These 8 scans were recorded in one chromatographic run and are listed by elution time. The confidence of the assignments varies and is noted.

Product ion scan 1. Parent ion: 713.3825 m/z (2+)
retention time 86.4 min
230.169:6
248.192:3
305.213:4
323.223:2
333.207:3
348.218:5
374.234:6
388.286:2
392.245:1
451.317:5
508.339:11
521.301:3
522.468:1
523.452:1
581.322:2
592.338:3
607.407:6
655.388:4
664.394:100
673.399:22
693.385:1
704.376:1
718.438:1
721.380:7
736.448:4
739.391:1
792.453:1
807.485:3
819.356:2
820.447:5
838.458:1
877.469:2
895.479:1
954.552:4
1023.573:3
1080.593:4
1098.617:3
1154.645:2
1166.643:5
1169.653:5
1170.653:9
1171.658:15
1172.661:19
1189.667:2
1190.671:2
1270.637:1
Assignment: [+304.2071]-S[+79.9663]FAEVGK[+304.2071], probability 0.98
Matched peaks:
m/z 305.213: whole tag
m/z 451.317: y(1)
m/z 508.339: y(2)
m/z 521.301: b(2)-H3PO4
m/z 592.338: b(3)-H3PO4
m/z 607.407: y(3)
m/z 664.394: p-H3PO4^2
m/z 704.376: p-H2O^2
m/z 718.438: y(4)-H2O
m/z 721.380: b(4)-H3PO4
m/z 736.448: y(4)
m/z 807.485: y(5)
m/z 819.356: b(4)
m/z 820.447: b(5)-H3PO4
m/z 877.469: b(6)-H3PO4
m/z 954.552: y(6)

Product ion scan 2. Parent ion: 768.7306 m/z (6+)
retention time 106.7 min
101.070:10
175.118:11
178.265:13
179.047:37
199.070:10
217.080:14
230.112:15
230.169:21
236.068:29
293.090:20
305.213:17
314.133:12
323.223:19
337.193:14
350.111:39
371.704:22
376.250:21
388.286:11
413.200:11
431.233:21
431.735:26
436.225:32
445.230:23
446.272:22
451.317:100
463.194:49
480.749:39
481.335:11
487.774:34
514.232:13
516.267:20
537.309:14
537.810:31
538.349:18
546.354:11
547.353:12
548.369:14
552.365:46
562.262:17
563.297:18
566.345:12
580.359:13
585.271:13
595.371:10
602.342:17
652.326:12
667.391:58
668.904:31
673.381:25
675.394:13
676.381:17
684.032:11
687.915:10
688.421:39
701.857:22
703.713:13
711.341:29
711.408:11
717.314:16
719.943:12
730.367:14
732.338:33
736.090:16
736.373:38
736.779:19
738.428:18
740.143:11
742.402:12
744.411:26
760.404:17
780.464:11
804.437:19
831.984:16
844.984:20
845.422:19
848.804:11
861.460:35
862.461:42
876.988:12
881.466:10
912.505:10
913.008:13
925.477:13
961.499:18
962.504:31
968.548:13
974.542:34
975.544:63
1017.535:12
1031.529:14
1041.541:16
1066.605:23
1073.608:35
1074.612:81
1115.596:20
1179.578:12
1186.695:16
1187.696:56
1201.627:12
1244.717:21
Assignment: [+304.2071]-APEASEAAATQASPTTQLSETQVLATENK[+304.2071]S[+79.9663]PAADTK[+304.2071], probability 0.70; or something else, probability 0.30
Matched peaks:
m/z 101.070: immonium Q
m/z 305.213: whole tag
m/z 376.250: b(1)
m/z 451.317: y(1)
m/z 552.365: y(2)
m/z 602.342: b(3)
m/z 667.391: y(3)
m/z 673.381: b(4)
m/z 738.428: y(4)
m/z 742.402: b(5)-H2O
m/z 744.411: y(8)-H2O^2
m/z 925.477: y(11)^2
m/z 968.548: y(13)-H3PO4^2
m/z 975.544: y(7)-H3PO4
m/z 1017.535: y(13)^2
m/z 1031.529: b(8)

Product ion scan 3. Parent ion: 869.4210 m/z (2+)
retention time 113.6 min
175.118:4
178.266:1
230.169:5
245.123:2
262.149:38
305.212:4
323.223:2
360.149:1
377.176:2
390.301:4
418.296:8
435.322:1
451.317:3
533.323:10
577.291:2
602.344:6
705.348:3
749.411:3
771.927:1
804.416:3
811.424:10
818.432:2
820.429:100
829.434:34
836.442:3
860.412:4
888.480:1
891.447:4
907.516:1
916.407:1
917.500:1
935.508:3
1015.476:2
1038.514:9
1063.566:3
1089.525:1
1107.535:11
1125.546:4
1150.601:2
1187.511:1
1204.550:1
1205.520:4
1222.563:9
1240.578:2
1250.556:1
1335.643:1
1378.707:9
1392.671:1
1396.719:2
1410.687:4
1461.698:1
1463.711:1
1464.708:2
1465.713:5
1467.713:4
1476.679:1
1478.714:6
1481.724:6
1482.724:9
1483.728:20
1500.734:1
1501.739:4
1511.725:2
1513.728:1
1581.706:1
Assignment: [+304.2071]-IDS[+79.9663]FSVQSLDSR, probability 0.99
Matched peaks:
m/z 175.118: y(1)
m/z 245.123: y(2)-NH3
m/z 262.149: y(2)
m/z 305.212: whole tag
m/z 360.149: y(3)-NH3
m/z 377.176: y(3)
m/z 390.301: a(1)
m/z 418.296: b(1)
m/z 533.323: b(2)
m/z 577.291: y(5)
m/z 602.344: b(3)-H3PO4
m/z 705.348: y(6)
m/z 749.411: b(4)-H3PO4
m/z 804.416: y(7)
m/z 820.429: p-H3PO4^2
m/z 836.442: b(5)-H3PO4
m/z 860.412: p-H2O^2
m/z 891.447: y(8)
m/z 916.407: b(5)-H2O
m/z 935.508: b(6)-H3PO4
m/z 1015.476: b(6)-H2O
m/z 1038.514: y(9)
m/z 1063.566: b(7)-H3PO4
m/z 1107.535: y(10)-H3PO4
m/z 1150.601: b(8)-H3PO4
m/z 1187.511: y(10)-H2O
m/z 1205.520: y(10)
m/z 1222.563: y(11)-H3PO4
m/z 1378.707: b(10)-H3PO4
m/z 1476.679: b(10)

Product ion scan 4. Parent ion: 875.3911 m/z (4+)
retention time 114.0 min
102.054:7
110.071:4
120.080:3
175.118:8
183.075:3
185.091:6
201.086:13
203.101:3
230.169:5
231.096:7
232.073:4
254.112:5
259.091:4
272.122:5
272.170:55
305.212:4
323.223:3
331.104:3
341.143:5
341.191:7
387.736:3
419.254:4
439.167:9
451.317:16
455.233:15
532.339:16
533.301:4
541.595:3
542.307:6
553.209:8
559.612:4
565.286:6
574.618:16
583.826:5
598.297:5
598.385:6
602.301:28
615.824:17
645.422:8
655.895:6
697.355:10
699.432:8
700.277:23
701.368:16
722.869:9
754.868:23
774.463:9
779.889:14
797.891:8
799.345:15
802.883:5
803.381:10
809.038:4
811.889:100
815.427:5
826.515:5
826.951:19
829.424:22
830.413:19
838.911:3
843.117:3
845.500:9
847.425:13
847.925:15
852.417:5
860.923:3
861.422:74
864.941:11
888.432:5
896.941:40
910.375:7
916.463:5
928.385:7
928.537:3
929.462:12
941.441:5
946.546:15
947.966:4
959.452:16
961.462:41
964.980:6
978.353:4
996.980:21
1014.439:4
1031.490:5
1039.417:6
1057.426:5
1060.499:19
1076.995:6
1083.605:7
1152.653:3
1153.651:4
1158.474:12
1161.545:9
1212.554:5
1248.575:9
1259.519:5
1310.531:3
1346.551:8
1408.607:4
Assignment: [+304.2071]-NIIEATHM[+15.9949]YDNVAEAC[+57.0215]STTEEVFNS[+79.9663]PR, probability 0.99
Matched peaks:
m/z 102.054: immonium E
m/z 110.071: immonium H
m/z 120.080: immonium F
m/z 175.118: y(1)
m/z 183.075: internal EA-H2O
m/z 185.091: internal TT-H2O
m/z 201.086: internal EA
m/z 203.101: internal TT
m/z 231.096: internal TE
m/z 232.073: internal AC[+57.0215]
m/z 254.112: internal AEA-H2O
m/z 259.091: internal EE
m/z 272.122: internal AEA
m/z 272.170: y(2)
m/z 305.212: whole tag
m/z 341.191: y(3)-H3PO4
m/z 419.254: b(1)
m/z 439.167: y(3)
m/z 455.233: y(4)-H3PO4
m/z 532.339: b(2)
m/z 533.301: b(7)-H2O^2
m/z 542.307: b(7)^2
m/z 553.209: y(4)
m/z 602.301: y(5)-H3PO4
m/z 615.824: b(8)^2
m/z 645.422: b(3)
m/z 697.355: b(9)^2
m/z 700.277: y(5)
m/z 701.368: y(6)-H3PO4
m/z 754.868: b(10)^2
m/z 774.463: b(4)
m/z 799.345: y(6)
m/z 802.883: b(11)-H2O^2
m/z 803.381: b(11)-NH3^2
m/z 811.889: b(11)^2
m/z 830.413: y(7)-H3PO4
m/z 845.500: b(5)
m/z 852.417: b(12)-H2O^2
m/z 861.422: b(12)^2
m/z 888.432: b(13)-NH3^2
m/z 896.941: b(13)^2
m/z 910.375: y(7)-H2O
m/z 928.385: y(7)
m/z 928.537: b(6)-H2O
m/z 946.546: b(6)
m/z 959.452: y(8)-H3PO4
m/z 961.462: b(14)^2
m/z 996.980: b(15)^2
m/z 1039.417: y(8)-H2O
m/z 1057.426: y(8)
m/z 1060.499: y(9)-H3PO4
m/z 1076.995: b(16)^2
m/z 1083.605: b(7)
m/z 1158.474: y(9)
m/z 1161.545: y(10)-H3PO4
m/z 1212.554: b(19)-H2O^2
m/z 1248.575: y(11)-H3PO4
m/z 1259.519: y(10)
m/z 1346.551: y(11)
m/z 1408.607: y(12)-H3PO4

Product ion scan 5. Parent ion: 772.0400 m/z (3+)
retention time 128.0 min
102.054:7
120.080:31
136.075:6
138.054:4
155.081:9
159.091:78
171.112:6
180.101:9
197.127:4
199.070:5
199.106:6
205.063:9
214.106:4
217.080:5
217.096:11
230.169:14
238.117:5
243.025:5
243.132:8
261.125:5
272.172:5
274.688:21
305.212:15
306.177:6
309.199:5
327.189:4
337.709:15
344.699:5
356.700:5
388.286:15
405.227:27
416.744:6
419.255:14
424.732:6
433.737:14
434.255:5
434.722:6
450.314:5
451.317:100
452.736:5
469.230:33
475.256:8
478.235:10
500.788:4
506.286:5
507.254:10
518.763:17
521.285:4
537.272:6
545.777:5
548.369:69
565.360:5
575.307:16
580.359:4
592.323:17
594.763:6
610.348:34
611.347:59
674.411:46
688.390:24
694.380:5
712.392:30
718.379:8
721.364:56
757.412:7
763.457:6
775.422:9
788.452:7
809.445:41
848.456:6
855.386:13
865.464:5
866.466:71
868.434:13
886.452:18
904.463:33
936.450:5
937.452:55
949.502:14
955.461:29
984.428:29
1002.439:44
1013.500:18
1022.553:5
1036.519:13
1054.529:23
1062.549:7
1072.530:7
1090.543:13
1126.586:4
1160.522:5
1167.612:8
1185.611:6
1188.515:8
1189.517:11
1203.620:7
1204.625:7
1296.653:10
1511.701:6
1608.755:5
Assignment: [+304.2071]-NSS[+79.9663]LSEWLM[+15.9949]GPTC[+57.0215]K[+304.2071], probability 0.95
Matched peaks:
m/z 102.054: immonium E
m/z 155.081: internal GP
m/z 159.091: immonium W
m/z 171.112: internal PT-CO
m/z 199.070: internal SE-H2O
m/z 199.106: internal PT
m/z 205.063: internal M[+15.9949]G
m/z 217.080: internal SE
m/z 261.125: internal LM[+15.9949]
m/z 305.212: whole tag
m/z 306.177: y(2)^2
m/z 356.700: y(3)^2
m/z 405.227: y(4)^2
m/z 419.255: b(1)
m/z 424.732: y(5)-H2O^2
m/z 433.737: y(5)^2
m/z 451.317: y(1)
m/z 475.256: y(6)-CH4SO^2
m/z 506.286: b(2)
m/z 507.254: y(6)^2
m/z 575.307: b(3)-H3PO4
m/z 611.347: y(2)
m/z 688.390: b(4)-H3PO4
m/z 694.380: y(3)-H2O
m/z 712.392: y(3)
m/z 775.422: b(5)-H3PO4
m/z 809.445: y(4)
m/z 848.456: y(5)-H2O
m/z 855.386: b(5)-H2O
m/z 866.466: y(5)
m/z 904.463: b(6)-H3PO4
m/z 949.502: y(6)-CH4SO
m/z 984.428: b(6)-H2O
m/z 1002.439: b(6)
m/z 1013.500: y(6)
m/z 1090.543: b(7)-H3PO4
m/z 1126.586: y(7)
m/z 1160.522: a(7)
m/z 1188.515: b(7)
m/z 1189.517: b(7) iso1
m/z 1203.620: b(8)-H3PO4
m/z 1204.625: b(8)-H3PO4 iso1
m/z 1511.701: y(10)-NH3

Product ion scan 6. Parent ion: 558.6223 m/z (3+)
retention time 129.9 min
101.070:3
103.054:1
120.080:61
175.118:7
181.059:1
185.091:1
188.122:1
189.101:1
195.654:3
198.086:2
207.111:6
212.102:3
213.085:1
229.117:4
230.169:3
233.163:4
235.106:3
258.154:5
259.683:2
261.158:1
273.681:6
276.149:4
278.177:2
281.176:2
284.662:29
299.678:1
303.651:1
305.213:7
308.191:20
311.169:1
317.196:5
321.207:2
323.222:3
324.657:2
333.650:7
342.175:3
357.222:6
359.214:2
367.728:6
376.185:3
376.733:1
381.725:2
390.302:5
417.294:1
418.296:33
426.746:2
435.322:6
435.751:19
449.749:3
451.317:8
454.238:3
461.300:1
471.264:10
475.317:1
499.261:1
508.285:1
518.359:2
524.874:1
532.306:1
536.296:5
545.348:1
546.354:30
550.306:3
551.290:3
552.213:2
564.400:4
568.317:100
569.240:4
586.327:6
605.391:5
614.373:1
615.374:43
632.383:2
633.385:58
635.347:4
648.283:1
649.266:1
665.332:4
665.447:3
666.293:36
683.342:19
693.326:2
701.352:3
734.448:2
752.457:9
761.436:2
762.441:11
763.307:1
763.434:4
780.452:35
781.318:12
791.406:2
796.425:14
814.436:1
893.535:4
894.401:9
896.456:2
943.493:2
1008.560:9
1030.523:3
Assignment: [+304.2071]-LQSFLDPNVT[+79.9663]R, probability 0.99
Matched peaks:
m/z 101.070: immonium Q
m/z 120.080: immonium F
m/z 175.118: y(1)
m/z 185.091: internal DP-CO
m/z 207.111: internal SF-CO
m/z 212.102: internal PN
m/z 213.085: internal DP
m/z 229.117: internal LD
m/z 233.163: internal FL-CO
m/z 235.106: internal SF
m/z 258.154: y(2)-H3PO4
m/z 261.158: internal FL
m/z 284.662: y(5)-H3PO4^2
m/z 305.213: whole tag
m/z 311.169: internal PNV
m/z 333.650: y(5)^2
m/z 342.175: y(6)-H3PO4^2
m/z 357.222: y(3)-H3PO4
m/z 376.185: internal FLD
m/z 390.302: a(1)
m/z 418.296: b(1)
m/z 471.264: y(4)-H3PO4
m/z 518.359: a(2)
m/z 546.354: b(2)
m/z 552.213: y(4)-NH3
m/z 568.317: y(5)-H3PO4
m/z 569.240: y(4)
m/z 605.391: a(3)
m/z 615.374: b(3)-H2O
m/z 633.385: b(3)
m/z 648.283: y(5)-H2O
m/z 649.266: y(5)-NH3
m/z 666.293: y(5)
m/z 683.342: y(6)-H3PO4
m/z 752.457: a(4)
m/z 762.441: b(4)-H2O
m/z 763.307: y(6)-H2O
m/z 780.452: b(4)
m/z 781.318: y(6)
m/z 796.425: y(7)-H3PO4
m/z 893.535: b(5)
m/z 894.401: y(7)
m/z 943.493: y(8)-H3PO4
m/z 1008.560: b(6)
m/z 1030.523: y(9)-H3PO4

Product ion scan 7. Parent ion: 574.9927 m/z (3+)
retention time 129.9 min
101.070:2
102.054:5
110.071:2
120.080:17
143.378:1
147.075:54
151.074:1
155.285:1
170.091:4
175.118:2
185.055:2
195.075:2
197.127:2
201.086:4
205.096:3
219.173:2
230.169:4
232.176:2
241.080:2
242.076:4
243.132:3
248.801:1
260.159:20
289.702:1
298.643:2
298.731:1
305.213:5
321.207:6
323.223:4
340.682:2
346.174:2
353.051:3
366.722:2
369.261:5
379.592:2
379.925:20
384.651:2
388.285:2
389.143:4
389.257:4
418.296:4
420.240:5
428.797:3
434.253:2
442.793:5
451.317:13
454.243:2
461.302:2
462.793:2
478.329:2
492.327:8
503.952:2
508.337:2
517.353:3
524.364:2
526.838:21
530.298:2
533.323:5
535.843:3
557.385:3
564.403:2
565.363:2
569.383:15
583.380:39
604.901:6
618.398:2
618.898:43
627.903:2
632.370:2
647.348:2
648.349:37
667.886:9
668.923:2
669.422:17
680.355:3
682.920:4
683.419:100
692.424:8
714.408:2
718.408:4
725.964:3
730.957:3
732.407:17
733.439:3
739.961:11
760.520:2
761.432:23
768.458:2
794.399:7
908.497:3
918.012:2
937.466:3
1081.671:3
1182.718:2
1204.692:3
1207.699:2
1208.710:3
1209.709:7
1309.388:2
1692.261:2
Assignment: [+304.2071]-K[+304.2071]FVS[+79.9663]LAELQ, probability 0.98
Matched peaks:
m/z 101.070: immonium Q
m/z 102.054: immonium E
m/z 120.080: immonium F
m/z 147.075: y(1)
m/z 201.086: internal AE
m/z 243.132: y(2)-NH3
m/z 260.159: y(2)
m/z 305.213: whole tag
m/z 369.261: b(1)^2
m/z 442.793: b(2)^2
m/z 492.327: b(3)^2
m/z 526.838: b(4)-H3PO4^2
m/z 583.380: b(5)-H3PO4^2
m/z 618.898: b(6)-H3PO4^2
m/z 632.370: b(5)^2
m/z 667.886: b(6)^2
m/z 683.419: b(7)-H3PO4^2
m/z 732.407: b(7)^2
m/z 739.961: b(8)-H3PO4^2

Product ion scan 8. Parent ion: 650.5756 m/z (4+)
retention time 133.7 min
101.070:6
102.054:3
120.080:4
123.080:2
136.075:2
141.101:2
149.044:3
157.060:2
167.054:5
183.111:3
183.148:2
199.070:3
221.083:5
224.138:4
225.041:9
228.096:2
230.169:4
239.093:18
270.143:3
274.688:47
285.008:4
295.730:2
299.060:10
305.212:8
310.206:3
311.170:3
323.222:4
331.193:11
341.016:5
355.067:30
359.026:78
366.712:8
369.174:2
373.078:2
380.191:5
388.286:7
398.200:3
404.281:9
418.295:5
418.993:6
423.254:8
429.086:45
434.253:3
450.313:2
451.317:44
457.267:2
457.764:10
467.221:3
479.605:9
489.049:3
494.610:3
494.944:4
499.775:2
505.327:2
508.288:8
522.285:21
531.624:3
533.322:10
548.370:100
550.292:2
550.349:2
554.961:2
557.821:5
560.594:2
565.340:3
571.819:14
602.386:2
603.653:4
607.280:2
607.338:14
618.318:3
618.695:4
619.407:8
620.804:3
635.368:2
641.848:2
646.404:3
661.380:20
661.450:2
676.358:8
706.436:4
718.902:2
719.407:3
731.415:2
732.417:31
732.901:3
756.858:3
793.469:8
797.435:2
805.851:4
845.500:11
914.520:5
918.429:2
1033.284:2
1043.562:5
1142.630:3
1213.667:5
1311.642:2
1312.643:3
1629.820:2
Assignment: [+304.2071]-VEQALS[+79.9663]EVASS[+79.9663]LQSSAPK[+304.2071], probability 0.70; or [+304.2071]-VEQALS[+79.9663]EVAS[+79.9663]SLQSSAPK[+304.2071], probability 0.30
Matched peaks (first sequence):
m/z 101.070: immonium Q
m/z 102.054: immonium E
m/z 274.688: y(2)^2
m/z 305.212: whole tag
m/z 310.206: y(3)^2
m/z 404.281: b(1)
m/z 451.317: y(1)
m/z 505.327: a(2)
m/z 533.322: b(2)
m/z 548.370: y(2)
m/z 619.407: y(3)
m/z 661.380: b(3)
m/z 706.436: y(4)
m/z 732.417: b(4)
m/z 793.469: y(5)
m/z 845.500: b(5)
m/z 914.520: b(6)-H3PO4
m/z 1043.562: b(7)-H3PO4
m/z 1142.630: b(8)-H3PO4
m/z 1213.667: b(9)-H3PO4
m/z 1311.642: b(9)
m/z 1312.643: b(9) iso1

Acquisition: Experimental condition: fraction: 6. Proteolysis: trypsin. The data were collected using HCD fragmentation.